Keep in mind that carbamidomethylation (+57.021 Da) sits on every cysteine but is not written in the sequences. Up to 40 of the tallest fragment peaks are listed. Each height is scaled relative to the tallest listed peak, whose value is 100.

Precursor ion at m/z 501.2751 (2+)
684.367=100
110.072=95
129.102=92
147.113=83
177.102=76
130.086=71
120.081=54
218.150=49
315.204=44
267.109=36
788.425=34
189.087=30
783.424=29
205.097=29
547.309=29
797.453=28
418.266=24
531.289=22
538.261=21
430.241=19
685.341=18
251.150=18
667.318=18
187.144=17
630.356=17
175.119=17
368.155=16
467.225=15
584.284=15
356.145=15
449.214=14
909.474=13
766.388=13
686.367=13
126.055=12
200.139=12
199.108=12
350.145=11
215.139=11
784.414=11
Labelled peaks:
y1 147.113
y2 218.150
y4 418.266
y5 547.309
y6 684.367
y7 797.453
b2 205.097
b5 584.284
y1-H2O 129.102
y1-NH3 130.086
y2-H2O 200.139
b6-H2O 667.318
b7-H2O 766.388
a2 177.102
int. IH 251.150
int. HE 267.109
int. HET-H2O 350.145
int. HET 368.155
int. HETV 467.225
H immonium 110.072
F immonium 120.081
Top hit: GFIHETVAK
Confidence: high
Other contenders: none in contention
Modified residues: none; Chemical formula: C46H72N12O13; Theoretical neutral mass: 1000.5342 Da; Matched intensity: 70%; Backbone bonds with an ion: 6 of 8; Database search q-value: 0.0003; Neutral mass: 1000.536 Da

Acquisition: Species in the dataset: Spodoptera frugiperda and Trichoplusia ni. Sample conditions: strain: Sf21; material: cells; extract: tryptic peptides, high pH reversed-phase prefractionated; method: MaxQuant Andromeda peak list, HCD FTMS. Digested with trypsin. Multiply charged fragments may be listed at their singly charged m/z, since the data were charge-deconvoluted.